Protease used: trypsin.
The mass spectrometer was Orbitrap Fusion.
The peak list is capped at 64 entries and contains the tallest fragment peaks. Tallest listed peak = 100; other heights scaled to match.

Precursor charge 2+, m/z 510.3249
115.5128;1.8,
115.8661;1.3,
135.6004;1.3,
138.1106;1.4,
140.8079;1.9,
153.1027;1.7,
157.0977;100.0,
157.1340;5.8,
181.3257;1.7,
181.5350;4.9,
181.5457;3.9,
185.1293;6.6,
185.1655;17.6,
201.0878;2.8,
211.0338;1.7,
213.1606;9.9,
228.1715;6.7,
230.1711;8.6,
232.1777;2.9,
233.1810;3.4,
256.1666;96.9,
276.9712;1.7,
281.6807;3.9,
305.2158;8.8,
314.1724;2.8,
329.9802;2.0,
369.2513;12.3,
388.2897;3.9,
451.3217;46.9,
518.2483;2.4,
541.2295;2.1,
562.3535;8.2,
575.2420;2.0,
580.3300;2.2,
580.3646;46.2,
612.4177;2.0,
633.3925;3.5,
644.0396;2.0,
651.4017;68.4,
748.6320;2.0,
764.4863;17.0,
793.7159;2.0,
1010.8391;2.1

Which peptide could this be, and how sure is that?
#1 IAAIAEK[+304.2071], probability 0.98

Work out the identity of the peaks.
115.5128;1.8 ?,
115.8661;1.3 ?,
135.6004;1.3 ?,
138.1106;1.4 ?,
140.8079;1.9 ?,
153.1027;1.7 ?,
157.0977;100.0 ?,
157.1340;5.8 a2,
181.3257;1.7 ?,
181.5350;4.9 ?,
181.5457;3.9 ?,
185.1293;6.6 b2,
185.1655;17.6 ?,
201.0878;2.8 AE internal,
211.0338;1.7 ?,
213.1606;9.9 ?,
228.1715;6.7 a3,
230.1711;8.6 ?,
232.1777;2.9 ?,
233.1810;3.4 ?,
256.1666;96.9 b3,
276.9712;1.7 ?,
281.6807;3.9 ?,
305.2158;8.8 intact tag,
314.1724;2.8 IAE internal,
329.9802;2.0 ?,
369.2513;12.3 b4,
388.2897;3.9 ?,
451.3217;46.9 y1,
518.2483;2.4 ?,
541.2295;2.1 ?,
562.3535;8.2 y2-H2O,
575.2420;2.0 ?,
580.3300;2.2 ?,
580.3646;46.2 y2,
612.4177;2.0 ?,
633.3925;3.5 y3-H2O,
644.0396;2.0 ?,
651.4017;68.4 y3,
748.6320;2.0 ?,
764.4863;17.0 y4,
793.7159;2.0 ?,
1010.8391;2.1 ?

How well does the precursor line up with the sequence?
Calc. m/z 510.3246, error +0.5 ppm.